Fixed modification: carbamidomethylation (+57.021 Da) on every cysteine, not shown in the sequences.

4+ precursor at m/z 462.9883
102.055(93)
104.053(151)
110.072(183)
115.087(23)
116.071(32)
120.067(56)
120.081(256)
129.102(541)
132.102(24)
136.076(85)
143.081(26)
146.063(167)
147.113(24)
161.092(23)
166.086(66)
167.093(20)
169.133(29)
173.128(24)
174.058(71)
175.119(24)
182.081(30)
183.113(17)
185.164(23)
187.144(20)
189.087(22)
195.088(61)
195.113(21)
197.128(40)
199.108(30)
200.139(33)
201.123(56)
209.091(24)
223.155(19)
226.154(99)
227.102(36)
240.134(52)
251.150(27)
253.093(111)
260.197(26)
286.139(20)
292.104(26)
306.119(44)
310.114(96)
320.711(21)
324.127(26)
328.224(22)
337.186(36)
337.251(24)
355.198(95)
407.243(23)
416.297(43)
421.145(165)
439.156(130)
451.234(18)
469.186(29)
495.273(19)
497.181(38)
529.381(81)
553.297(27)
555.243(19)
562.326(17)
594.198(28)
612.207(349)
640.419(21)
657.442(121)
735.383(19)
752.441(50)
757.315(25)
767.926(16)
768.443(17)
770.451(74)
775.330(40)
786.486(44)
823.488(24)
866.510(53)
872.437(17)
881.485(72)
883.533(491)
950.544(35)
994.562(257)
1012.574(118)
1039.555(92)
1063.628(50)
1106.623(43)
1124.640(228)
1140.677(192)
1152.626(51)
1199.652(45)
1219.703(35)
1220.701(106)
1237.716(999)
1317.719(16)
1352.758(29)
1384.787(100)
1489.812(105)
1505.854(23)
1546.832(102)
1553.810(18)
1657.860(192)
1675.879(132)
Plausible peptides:
  (+42.01)-MEGHDPKEPEQLRKL | confident
Modified residues: acetylation on the N-terminus
Theoretical neutral mass: 1847.9200 Da
Mass error: +2.2 ppm
Matched intensity: 64%
Bond coverage: 14 of 14
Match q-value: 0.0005
From protein: Heterogeneous nuclear ribonucleoprotein A3 (Gm6793, B2RXM2)
Location: 1-15
Fragment matches: imm(E) (102.055); imm(M) (104.053); imm(H) (110.072); y1 (132.102); a1 (146.063); int(GH-CO) (167.093); b1 (174.058); int(GH) (195.088); int(EP-CO) (199.108); y3-NH3++ (200.139); int(EP-H2O) (209.091); int(PK) (226.154); int(EP) (227.102); int(HD) (253.093); y2 (260.197); int(EGH-H2O) (306.119); int(GHD) (310.114); y5-NH3++ (320.711); int(EGH) (324.127); int(PKE-H2O) (337.186); int(PKE) (355.198); y3 (416.297); int(EGHD) (439.156); a4 (469.186); b4 (497.181); y4 (529.381); y9-NH3++ (562.326); b5-H2O (594.198); b5 (612.207); y5-NH3 (640.419); y5 (657.442); int(PEQLRK) (752.441); y6 (786.486); y7-NH3 (866.510); y7 (883.533); y8-H2O (994.562); y8 (1012.574); y9 (1140.677); y10-H2O (1219.703); y10-NH3 (1220.701); y10 (1237.716); y11 (1352.758); y12 (1489.812); y13 (1546.832); y14-H2O (1657.860); y14 (1675.879)

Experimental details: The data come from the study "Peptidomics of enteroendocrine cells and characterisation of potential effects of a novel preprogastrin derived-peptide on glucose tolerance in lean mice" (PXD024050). organism=Mus musculus. FACS-sorted cells or tissue homogenised in 6 M guanidine HCl, 80% acetonitrile precipitation, HLB µElution SPE, reduction and alkylation; nano-flow LC-MS/MS on Q Exactive Plus, data-dependent acquisition, PEAKS identification. There was no protease digestion in this experiment.